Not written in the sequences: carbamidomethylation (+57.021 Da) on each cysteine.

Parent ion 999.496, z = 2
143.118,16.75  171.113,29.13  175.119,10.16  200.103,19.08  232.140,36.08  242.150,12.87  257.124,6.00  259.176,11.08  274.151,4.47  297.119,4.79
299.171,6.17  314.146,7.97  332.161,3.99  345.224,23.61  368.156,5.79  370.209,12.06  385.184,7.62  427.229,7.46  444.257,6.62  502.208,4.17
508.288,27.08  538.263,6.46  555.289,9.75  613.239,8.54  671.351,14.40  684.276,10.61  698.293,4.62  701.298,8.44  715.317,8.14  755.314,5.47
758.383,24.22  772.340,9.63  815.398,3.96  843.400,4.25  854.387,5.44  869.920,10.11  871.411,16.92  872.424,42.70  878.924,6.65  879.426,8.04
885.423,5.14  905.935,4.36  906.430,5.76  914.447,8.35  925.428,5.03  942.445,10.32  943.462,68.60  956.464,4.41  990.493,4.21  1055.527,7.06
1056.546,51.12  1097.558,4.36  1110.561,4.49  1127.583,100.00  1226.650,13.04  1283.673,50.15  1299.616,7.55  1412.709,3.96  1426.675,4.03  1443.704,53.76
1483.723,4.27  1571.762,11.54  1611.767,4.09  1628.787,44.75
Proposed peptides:
- AVAQGQCGVALANSYYLGR [99%]
PTMs: only the fixed ones
Elemental formula: C86H136N26O27S
Intensity explained: 89%
Backbone bonds with an ion: 17 of 18
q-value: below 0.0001
Precursor neutral mass: 1996.977 Da
What each peak is: 143.12 -> a2 | 171.11 -> b2 | 175.12 -> y1 | 200.10 -> internal-AQ | 232.14 -> y2 | 242.15 -> b3 | 257.12 -> internal-AQG | 299.17 -> internal-VAQ | 314.15 -> internal-QGQ | 345.22 -> y3 | 370.21 -> b4 | 385.18 -> internal-AQGQ | 427.23 -> b5 | 508.29 -> y4 | 538.26 -> b6-NH3 | 555.29 -> b6 | 671.35 -> y5 | 698.29 -> b7-NH3 | 715.32 -> b7 | 755.31 -> b8-NH3 | 758.38 -> y6 | 772.34 -> b8 | 854.39 -> b9-NH3 | 869.92 -> y16-H2O(2+) | 871.41 -> b9 | 872.42 -> y7 | 878.92 -> y16(2+) | 879.43 -> y16(2+)+i | 905.94 -> y17-NH3(2+) | 906.43 -> y17-NH3(2+)+i | 914.45 -> y17(2+) | 925.43 -> b10-NH3 | 942.45 -> b10 | 943.46 -> y8 | 990.49 -> parent-H2O(2+) | 1055.53 -> b11 | 1056.55 -> y9 | 1110.56 -> y10-NH3 | 1127.58 -> y10 | 1226.65 -> y11 | 1283.67 -> y12 | 1426.68 -> y13-NH3 | 1443.70 -> y13 | 1571.76 -> y14 | 1611.77 -> y15-NH3 | 1628.79 -> y15

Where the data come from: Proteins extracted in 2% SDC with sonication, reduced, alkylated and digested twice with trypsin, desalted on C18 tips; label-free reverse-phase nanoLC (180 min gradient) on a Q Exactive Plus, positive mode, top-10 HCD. Conditions of this sample: organism: Synechococcus; treatment: cyanophage infection. The sample was digested using trypsin. Fragmentation was done with HCD.